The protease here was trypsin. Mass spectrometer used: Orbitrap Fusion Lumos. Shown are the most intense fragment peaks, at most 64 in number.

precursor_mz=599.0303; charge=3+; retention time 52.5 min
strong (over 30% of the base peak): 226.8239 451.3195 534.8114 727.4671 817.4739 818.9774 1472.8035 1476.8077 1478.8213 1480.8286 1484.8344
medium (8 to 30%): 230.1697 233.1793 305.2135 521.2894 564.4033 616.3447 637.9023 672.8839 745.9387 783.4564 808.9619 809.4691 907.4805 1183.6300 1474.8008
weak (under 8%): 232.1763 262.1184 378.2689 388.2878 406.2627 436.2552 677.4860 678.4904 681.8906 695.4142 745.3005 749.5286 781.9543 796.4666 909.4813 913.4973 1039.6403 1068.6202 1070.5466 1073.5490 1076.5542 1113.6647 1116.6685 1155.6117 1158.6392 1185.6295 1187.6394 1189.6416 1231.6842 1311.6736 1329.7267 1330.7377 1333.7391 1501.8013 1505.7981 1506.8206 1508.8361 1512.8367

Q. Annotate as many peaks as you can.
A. 305.2135 (whole tag), 378.2689 (a_1), 406.2627 (b_1), 451.3195 (y_1), 521.2894 (b_2), 534.8114 (b_4^2), 564.4033 (y_2), 616.3447 (b_5^2), 637.9023 (y_5^2), 672.8839 (b_6^2), 695.4142 (y_6^2), 727.4671 (y_3), 1068.6202 (b_4), 1231.6842 (b_5)

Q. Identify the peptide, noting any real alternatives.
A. (+304.21)-TDK(+304.21)DYLK(+304.21)
Estimated confidence: 99%

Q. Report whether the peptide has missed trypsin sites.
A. 1 found, after K3.